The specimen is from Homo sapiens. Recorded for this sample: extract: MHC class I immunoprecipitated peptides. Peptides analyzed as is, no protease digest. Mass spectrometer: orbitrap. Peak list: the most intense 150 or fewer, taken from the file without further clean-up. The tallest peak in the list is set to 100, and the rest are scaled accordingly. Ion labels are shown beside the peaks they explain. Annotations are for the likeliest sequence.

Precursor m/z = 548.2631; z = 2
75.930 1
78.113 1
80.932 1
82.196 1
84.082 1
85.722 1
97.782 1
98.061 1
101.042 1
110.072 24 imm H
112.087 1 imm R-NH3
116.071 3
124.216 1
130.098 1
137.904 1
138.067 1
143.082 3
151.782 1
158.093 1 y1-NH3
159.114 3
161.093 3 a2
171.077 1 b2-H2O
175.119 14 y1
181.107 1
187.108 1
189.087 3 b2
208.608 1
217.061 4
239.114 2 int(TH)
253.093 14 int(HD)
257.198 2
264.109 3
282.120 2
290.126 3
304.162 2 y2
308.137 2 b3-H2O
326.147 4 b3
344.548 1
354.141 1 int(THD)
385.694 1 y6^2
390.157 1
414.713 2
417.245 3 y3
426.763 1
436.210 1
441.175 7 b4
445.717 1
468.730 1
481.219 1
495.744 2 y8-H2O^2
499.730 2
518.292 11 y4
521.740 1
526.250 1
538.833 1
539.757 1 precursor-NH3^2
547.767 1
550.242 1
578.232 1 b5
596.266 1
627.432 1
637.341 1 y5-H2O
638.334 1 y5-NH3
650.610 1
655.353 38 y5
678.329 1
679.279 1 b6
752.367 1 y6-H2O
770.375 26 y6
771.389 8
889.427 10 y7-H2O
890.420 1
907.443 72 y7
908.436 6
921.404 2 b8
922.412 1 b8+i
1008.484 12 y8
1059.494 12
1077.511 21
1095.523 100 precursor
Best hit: STHDHTIER [almost certain, 99%]
Modified residues: none | Elemental formula: C44H70N16O17 | Calculated mass: 1094.5105 Da | Error: +1.1 ppm | Share of listed intensity explained: 79% | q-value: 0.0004 | Organism: Homo sapiens | Precursor neutral mass: 1094.512 Da